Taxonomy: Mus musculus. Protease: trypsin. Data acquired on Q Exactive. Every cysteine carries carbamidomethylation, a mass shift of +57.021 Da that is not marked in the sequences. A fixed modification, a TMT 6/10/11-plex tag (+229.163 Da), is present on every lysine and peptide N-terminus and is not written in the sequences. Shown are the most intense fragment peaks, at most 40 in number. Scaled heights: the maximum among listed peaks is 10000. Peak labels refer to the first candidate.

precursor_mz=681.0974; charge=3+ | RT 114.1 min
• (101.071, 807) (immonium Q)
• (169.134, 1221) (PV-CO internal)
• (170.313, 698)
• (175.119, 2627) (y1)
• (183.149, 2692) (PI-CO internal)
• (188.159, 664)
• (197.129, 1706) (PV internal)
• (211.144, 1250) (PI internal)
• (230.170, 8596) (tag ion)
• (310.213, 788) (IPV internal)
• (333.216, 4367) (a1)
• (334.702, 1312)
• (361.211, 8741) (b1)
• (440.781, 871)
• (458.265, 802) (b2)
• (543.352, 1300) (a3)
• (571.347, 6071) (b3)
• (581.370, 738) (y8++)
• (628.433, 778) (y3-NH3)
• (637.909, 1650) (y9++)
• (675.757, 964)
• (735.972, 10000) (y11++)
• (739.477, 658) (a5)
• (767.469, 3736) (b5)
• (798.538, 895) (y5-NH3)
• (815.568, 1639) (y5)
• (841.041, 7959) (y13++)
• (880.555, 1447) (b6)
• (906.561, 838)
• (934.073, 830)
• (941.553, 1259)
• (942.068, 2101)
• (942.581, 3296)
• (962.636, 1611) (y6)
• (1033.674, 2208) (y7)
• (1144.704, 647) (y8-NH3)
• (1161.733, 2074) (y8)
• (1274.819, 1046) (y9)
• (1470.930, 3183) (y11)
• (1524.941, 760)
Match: MPIPVIQAFGILKR, confident, 99%
Formula: C91[13C]8H167N21[15N]2O20S
From protein: Fumarate hydratase, mitochondrial (Fh, P97807)